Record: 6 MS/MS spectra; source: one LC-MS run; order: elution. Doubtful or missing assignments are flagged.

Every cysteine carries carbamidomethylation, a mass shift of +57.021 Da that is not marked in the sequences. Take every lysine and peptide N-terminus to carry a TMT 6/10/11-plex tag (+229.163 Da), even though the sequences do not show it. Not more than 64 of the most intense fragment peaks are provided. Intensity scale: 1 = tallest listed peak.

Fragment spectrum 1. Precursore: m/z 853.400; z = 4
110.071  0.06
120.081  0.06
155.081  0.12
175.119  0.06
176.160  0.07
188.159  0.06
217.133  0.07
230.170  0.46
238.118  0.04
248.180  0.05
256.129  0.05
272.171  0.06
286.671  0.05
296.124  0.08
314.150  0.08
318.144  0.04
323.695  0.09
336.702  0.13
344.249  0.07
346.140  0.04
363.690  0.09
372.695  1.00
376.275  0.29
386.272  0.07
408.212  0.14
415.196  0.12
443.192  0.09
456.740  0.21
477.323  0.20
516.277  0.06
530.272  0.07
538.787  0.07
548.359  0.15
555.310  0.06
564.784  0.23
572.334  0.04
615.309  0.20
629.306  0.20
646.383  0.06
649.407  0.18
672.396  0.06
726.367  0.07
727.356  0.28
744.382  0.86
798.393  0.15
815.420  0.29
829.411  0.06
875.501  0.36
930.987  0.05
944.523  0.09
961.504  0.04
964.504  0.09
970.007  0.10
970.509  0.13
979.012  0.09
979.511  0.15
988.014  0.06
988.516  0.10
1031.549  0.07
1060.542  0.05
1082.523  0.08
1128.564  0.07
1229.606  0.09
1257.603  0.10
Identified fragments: imm. F = 120.081 | PG internal = 155.081 | tag ion = 230.170 | PGT-H2O internal = 238.118 | PGT internal = 256.129 | b3++ = 286.671 | b5-H2O++ = 363.690 | b5++ = 372.695 | y1 = 376.275 | b1 = 386.272 | b6++ = 408.212 | b7++ = 456.740 | y2 = 477.323 | y8-H3PO4++ = 516.277 | b8++ = 530.272 | y3 = 548.359 | b3-NH3 = 555.310 | b9-H3PO4++ = 564.784 | b3 = 572.334 | b10-H3PO4++ = 629.306 | y4 = 649.407 | b5-H2O = 726.367 | b5-NH3 = 727.356 | b5 = 744.382 | b6-NH3 = 798.393 | b6 = 815.420 | y6 = 875.501 | y7-H3PO4 = 944.523 | y17-H3PO4++ = 979.012 | y17-H3PO4++ 13C = 979.511 | y8-H3PO4 = 1031.549 | b9-H3PO4 = 1128.564 | b10-H3PO4 = 1257.603
Peptide: RGEGDAPFS[Phospho]EPGTTSTQRPSS[Phospho]PETATK with an M+1 precursor (moderate) / RGEGDAPFS[Phospho]EPGTTSTQRPS[Phospho]SPETATK with an M+1 precursor (very weak) / RGEGDAPFS[Phospho]EPGTTS[Phospho]TQRPSSPETATK with an M+1 precursor (very weak)
The peaks do not settle the modification site.

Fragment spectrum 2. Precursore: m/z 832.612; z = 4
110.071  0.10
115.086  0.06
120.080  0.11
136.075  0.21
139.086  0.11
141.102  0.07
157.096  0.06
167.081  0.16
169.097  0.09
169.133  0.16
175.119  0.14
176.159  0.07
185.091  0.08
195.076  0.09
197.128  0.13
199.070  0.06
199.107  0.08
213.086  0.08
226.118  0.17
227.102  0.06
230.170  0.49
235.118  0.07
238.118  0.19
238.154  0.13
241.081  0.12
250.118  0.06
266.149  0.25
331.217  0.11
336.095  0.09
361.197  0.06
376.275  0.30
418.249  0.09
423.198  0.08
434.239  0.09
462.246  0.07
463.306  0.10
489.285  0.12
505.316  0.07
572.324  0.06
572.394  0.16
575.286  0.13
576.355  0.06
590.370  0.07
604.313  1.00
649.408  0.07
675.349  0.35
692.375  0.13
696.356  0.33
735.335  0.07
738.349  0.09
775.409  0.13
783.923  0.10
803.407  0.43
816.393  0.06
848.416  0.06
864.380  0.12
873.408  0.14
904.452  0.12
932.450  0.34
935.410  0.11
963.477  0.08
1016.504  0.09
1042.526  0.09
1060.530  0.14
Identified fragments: imm. H = 110.071 | y1 = 175.119 | tag ion = 230.170 | b1 = 331.217 | PAS[Phospho] internal = 336.095 | y2 = 361.197 | b2 = 418.249 | y3 = 462.246 | b3 = 489.285 | b4 = 604.313 | b5 = 675.349 | y5 = 696.356 | a6 = 775.409 | b6 = 803.407 | a7 = 904.452 | b7 = 932.450 | y8-H3PO4 = 963.477 | y9-H3PO4 = 1060.530
Peptide: TSADAQEPAS[Phospho]PVVSPQQS[Phospho]PPTS[Phospho]PHTWR (very weak) / TSADAQEPASPVVS[Phospho]PQQS[Phospho]PPTS[Phospho]PHTWR (very weak) / TSADAQEPAS[Phospho]PVVS[Phospho]PQQSPPTS[Phospho]PHTWR (very weak)
The peaks do not settle the modification site.

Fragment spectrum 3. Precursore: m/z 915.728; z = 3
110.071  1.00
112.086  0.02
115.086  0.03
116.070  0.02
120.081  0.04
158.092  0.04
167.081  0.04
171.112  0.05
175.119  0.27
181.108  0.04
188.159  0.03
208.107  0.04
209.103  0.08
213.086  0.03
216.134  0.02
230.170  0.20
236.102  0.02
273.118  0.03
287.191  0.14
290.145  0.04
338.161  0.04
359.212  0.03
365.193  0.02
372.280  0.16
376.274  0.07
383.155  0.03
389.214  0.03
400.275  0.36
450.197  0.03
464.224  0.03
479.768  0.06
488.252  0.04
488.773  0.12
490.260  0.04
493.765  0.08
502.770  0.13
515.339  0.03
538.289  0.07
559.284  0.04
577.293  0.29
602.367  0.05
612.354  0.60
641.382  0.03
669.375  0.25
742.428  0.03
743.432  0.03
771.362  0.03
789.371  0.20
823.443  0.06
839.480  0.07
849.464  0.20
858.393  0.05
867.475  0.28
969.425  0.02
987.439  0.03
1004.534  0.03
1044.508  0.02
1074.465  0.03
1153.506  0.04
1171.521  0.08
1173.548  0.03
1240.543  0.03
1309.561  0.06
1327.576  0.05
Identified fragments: imm. H = 110.071 | imm. R-NH3 = 112.086 | imm. F = 120.081 | y1-NH3 = 158.092 | y1 = 175.119 | HA-CO internal = 181.108 | HA internal = 209.103 | PN[Deamidated] internal = 213.086 | tag ion = 230.170 | y2-NH3 = 273.118 | b1 = 287.191 | y2 = 290.145 | a2 = 372.280 | y3 = 389.214 | b2 = 400.275 | y4 = 490.260 | b8-H3PO4++ = 493.765 | y5-H2O = 559.284 | y5 = 577.293 | b4 = 612.354 | a5 = 641.382 | b5 = 669.375 | y7-H2O = 771.362 | y7 = 789.371 | b7-H3PO4 = 849.464 | y8-H2O = 858.393 | y9-H2O = 987.439 | y10-H2O = 1074.465 | y11-H2O = 1171.521
Peptide: GLPN[Deamidated]GPT[Phospho]HAFS[Phospho]SPSESPDSTVDR (strong)
Monoisotopic mass: 2744.1571 Da

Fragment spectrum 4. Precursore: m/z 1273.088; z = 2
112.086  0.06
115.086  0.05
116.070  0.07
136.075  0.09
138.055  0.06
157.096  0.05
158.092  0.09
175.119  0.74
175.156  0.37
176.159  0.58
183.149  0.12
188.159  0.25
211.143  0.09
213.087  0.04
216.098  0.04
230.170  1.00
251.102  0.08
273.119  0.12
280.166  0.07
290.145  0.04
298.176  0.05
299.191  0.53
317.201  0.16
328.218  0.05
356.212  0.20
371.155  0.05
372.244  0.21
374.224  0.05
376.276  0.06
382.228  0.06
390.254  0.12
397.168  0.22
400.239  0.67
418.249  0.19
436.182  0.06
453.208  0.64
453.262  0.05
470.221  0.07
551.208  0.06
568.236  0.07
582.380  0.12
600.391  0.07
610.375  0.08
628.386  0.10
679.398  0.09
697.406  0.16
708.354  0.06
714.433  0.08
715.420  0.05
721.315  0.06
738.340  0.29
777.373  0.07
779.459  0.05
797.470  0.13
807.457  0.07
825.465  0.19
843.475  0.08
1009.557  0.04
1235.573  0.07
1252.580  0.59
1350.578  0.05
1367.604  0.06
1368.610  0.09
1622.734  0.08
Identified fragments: imm. R-NH3 = 112.086 | imm. Y = 136.075 | GV internal = 157.096 | y1-NH3 = 158.092 | y1 = 175.119 | PL-CO internal = 183.149 | PL internal = 211.143 | SQ internal = 216.098 | tag ion = 230.170 | y2-NH3 = 273.119 | PLS-H2O internal = 280.166 | y2 = 290.145 | PLS internal = 298.176 | b1 = 317.201 | a2 = 390.254 | b2-H2O = 400.239 | b2 = 418.249 | y3-NH3 = 436.182 | y3 = 453.208 | y4-NH3 = 551.208 | y4 = 568.236 | a4 = 600.391 | b4-H2O = 610.375 | b4 = 628.386 | b5-H2O = 697.406 | b5 = 715.420 | y6-NH3 = 721.315 | y6 = 738.340 | b6-H2O = 825.465 | b6 = 843.475 | b8-H3PO4 = 1009.557 | y11 = 1252.580 | y12-NH3 = 1350.578 | y12 = 1367.604 | y12 13C = 1368.610
Peptide: STPLSQPS[Phospho]AN[Deamidated]GVQTEGLDYDR (strong)
Monoisotopic mass: 2544.1584 Da

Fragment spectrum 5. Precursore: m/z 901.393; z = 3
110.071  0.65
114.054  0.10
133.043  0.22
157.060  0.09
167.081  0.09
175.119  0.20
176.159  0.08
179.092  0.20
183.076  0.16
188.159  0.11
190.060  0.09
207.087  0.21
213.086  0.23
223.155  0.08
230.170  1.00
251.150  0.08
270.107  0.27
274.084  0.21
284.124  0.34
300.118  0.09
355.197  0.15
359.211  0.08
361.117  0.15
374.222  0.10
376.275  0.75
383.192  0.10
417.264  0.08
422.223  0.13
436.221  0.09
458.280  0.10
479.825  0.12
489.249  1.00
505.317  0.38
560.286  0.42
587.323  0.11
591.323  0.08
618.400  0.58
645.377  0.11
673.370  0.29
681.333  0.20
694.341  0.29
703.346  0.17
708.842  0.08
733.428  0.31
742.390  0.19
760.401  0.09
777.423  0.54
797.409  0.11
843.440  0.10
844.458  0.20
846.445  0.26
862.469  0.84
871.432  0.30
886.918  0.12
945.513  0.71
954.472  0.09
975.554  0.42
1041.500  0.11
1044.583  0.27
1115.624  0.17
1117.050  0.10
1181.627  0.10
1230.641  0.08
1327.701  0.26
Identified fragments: imm. H = 110.071 | HI-CO internal = 223.155 | tag ion = 230.170 | HI internal = 251.150 | b2 = 374.222 | y1 = 376.275 | b3 = 489.249 | y2 = 505.317 | b4 = 560.286 | y8-H3PO4++ = 591.323 | y3 = 618.400 | a5 = 645.377 | b5 = 673.370 | y9-NH3++ = 681.333 | y4 = 733.428 | b6-H3PO4 = 742.390 | y5-H2O = 844.458 | y5 = 862.469 | b7-H3PO4 = 871.432 | y6 = 975.554 | y8-H3PO4 = 1181.627
Peptide: GSDALS[Phospho]ETS[Phospho]SVS[Phospho]HIEDLEK (very weak) / GSDALSET[Phospho]S[Phospho]SVS[Phospho]HIEDLEK (very weak) / GSDALS[Phospho]ETSS[Phospho]VS[Phospho]HIEDLEK (very weak) / GSDALS[Phospho]ET[Phospho]SSVS[Phospho]HIEDLEK (very weak)
The peaks do not settle the modification site.

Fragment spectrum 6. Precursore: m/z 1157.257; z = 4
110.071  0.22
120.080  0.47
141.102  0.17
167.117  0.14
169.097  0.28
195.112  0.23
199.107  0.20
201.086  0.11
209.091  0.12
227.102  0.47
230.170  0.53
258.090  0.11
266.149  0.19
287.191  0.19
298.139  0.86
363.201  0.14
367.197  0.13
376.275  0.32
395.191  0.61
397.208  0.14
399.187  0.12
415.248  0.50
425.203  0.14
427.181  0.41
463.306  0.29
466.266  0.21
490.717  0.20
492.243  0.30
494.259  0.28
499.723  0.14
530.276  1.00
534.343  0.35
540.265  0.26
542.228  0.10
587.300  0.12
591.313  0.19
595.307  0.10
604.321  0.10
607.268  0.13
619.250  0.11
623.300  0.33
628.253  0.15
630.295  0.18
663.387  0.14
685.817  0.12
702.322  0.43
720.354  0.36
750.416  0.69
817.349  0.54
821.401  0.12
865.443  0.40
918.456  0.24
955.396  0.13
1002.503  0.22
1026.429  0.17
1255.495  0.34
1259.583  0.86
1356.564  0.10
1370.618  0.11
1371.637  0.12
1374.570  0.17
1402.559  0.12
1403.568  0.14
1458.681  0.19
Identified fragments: imm. H = 110.071 | imm. F = 120.080 | PA-CO internal = 141.102 | PP-CO internal = 167.117 | PA internal = 169.097 | PP internal = 195.112 | EP-CO internal = 199.107 | AE internal = 201.086 | EP-H2O internal = 209.091 | EP internal = 227.102 | tag ion = 230.170 | PC internal = 258.090 | PPA internal = 266.149 | b1 = 287.191 | PAE internal = 298.139 | PPPA internal = 363.201 | y5-NH3++ = 367.197 | y1 = 376.275 | PPAE internal = 395.191 | PAEV internal = 397.208 | b2 = 415.248 | PEAE internal = 427.181 | y2 = 463.306 | PPPAE internal = 492.243 | PPAEV internal = 494.259 | b3 = 530.276 | y3 = 534.343 | PEAEL internal = 540.265 | b4 = 587.300 | PPPAEV internal = 591.313 | PPAEVE internal = 623.300 | y9++ = 630.295 | y4 = 663.387 | y10-NH3++ = 685.817 | b5 = 702.322 | y5 = 750.416 | b6 = 817.349 | y6 = 865.443 | y7 = 1002.503 | y9 = 1259.583 | y10-NH3 = 1370.618 | y11 = 1458.681
Peptide: GQN[Deamidated]GDDS[Phospho]SAGGDFPPPAEVEPT[Phospho]PEAELLAQPCHDSEASK (strong)
Monoisotopic mass: 4624.9872 Da

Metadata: Taxonomy: Homo sapiens. Peptides were produced with trypsin as the protease. Note that the instrument was Q Exactive.